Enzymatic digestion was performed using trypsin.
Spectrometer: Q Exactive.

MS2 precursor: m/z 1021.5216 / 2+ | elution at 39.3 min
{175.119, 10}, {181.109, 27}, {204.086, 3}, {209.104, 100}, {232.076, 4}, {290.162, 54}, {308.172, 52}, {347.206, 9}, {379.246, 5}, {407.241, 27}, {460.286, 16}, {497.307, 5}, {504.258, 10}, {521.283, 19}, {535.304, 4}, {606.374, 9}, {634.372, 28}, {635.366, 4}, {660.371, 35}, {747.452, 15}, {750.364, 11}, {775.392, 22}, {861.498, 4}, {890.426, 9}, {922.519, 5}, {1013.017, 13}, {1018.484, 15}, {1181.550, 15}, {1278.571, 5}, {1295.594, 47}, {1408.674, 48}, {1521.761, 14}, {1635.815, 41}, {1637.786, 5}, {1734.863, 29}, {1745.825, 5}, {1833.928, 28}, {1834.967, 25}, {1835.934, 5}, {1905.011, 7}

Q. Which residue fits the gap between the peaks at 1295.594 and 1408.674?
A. A gap of 113.080 fits leucine or isoleucine (L/I), residue mass 113.084.

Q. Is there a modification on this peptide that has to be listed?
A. No modifications to list.

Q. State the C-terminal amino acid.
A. That is arginine (R).

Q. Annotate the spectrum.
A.
175.119: y1
347.206: y3
460.286: y4
660.371: y6
775.392: y7
890.426: y8
1018.484: y9
1181.550: y10
1295.594: y11
1408.674: y12
1521.761: y13
1635.815: y14
1734.863: y15
1833.928: y16
209.104: b2
308.172: b3
407.241: b4
521.283: b5
634.372: b6
747.452: b7
861.498: b8
1278.571: y11-NH3
290.162: b3-H2O
504.258: b5-NH3
181.109: a2
379.246: a4
606.374: a6
1013.017: precursor-NH3^2+

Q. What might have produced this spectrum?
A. HAVVNLINYQDDAELATR
Chance of being right: 0.99